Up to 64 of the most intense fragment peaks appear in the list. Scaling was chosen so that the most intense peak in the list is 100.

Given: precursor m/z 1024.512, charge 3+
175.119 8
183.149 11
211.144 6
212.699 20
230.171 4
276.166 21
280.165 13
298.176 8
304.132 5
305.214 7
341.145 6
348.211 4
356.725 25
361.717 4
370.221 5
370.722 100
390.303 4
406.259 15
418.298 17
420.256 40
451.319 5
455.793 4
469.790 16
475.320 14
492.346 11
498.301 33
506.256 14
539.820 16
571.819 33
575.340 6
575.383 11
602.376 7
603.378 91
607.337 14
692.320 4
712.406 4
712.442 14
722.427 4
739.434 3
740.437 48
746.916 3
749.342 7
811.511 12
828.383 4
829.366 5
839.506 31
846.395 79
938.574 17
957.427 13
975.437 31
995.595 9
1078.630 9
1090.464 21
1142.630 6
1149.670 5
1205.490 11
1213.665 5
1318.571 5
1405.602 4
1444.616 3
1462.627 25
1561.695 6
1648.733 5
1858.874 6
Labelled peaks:
  370.72 b4²⁺
  603.38 b3
  846.40 y8
  740.44 b4
  420.26 b5²⁺
  498.30 b7²⁺
  571.82 b8²⁺
  839.51 b5
  975.44 y9
  1462.63 y14
  1090.46 y10
  276.17 y2
  938.57 b6
  418.30 b1
  469.79 b6²⁺
  712.44 a4
  506.26 y4
  475.32 b2
  607.34 b9²⁺
  957.43 y9-H2O
  280.17 internal PLS-H2O
  811.51 a5
  575.38 a3
  1205.49 y11
  183.15 internal PL-CO
  995.60 b7
  1078.63 b8-CH4SO
  298.18 internal PLS
  175.12 y1
  749.34 y7
  305.21 cleaved tag
  1858.87 y18
  341.15 internal EPGG
  1561.70 y15
  211.14 internal PL
  1142.63 b8
  1149.67 b9-CH4SO
  1648.73 y16
  1213.67 b9
  304.13 internal VGM[+15.9949]
  829.37 y8-NH3
  1318.57 y12
  828.38 y8-H2O
  361.72 b4-H2O²⁺
  712.41 b11²⁺
  1405.60 y13
  390.30 a1
  722.43 b4-H2O
  692.32 y6
  1444.62 y14-H2O
  746.92 b12-H2O²⁺
Best candidate: [+304.2071]-LGQHVVGM[+15.9949]APLSVGSLDDEPGGETETR - 0.99
Modifications: a TMTpro tag on the N-terminus and oxidation on M8
Intensity explained: 88%
Backbone bonds with an ion: 23 of 26
Protein's organism: Rattus norvegicus

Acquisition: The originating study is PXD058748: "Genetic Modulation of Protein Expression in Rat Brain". The sample was prepared from Rattus norvegicus. Digestion of the proteins employed trypsin. The measurements used Orbitrap Fusion as the mass spectrometer and HCD for fragmentation.